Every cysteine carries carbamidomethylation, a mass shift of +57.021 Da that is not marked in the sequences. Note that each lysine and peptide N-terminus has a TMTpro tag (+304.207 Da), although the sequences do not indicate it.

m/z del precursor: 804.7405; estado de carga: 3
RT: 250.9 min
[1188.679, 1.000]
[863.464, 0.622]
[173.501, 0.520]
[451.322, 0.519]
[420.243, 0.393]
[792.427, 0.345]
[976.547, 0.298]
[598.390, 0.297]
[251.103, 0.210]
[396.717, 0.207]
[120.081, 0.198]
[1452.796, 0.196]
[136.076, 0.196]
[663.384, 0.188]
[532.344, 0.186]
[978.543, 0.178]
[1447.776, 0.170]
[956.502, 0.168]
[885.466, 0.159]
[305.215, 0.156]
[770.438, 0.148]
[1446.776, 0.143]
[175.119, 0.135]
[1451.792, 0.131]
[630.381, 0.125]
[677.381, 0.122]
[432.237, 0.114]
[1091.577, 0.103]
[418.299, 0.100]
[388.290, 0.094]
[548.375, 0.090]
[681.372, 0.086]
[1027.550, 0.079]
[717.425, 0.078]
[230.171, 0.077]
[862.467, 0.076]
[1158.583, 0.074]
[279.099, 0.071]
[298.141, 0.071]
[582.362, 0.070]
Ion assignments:
451.322	y1 +K
598.390	y2 +F
770.438	y4 +GD
885.466	y5 +D
956.502	y6 +A
1027.550	y7 +A
1158.583	y8 +M
418.299	b1 +L
532.344	b2 +N
663.384	b3 +M
792.427	b4 +E
863.464	b5 +A
976.547	b6 +I
1091.577	b7 +N[+0.9840]
251.103	internal-N[+0.9840]Y-CO
279.099	internal-N[+0.9840]Y
120.081	imm(F)
136.076	imm(Y)
305.215	intact tag
Best match: LNMEAIN[+0.9840]YMAADGDFK
ID confidence: 99%
Alternative assignments: none
Mods: deamidation on N7; Molecular formula: C94[13C]14H168N20[15N]4O33S2; Precursor error: -0.1 ppm; Bonds covered: 14 of 15; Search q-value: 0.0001; Species: Mus musculus; Observed mass: 2411.200 Da; Order not shown by the fragments: G13-D14

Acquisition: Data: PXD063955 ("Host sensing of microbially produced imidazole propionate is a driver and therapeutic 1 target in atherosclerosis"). Source organism: Mus musculus. The protease here was trypsin. For these measurements the instrument was Orbitrap Fusion and fragmentation was done by HCD.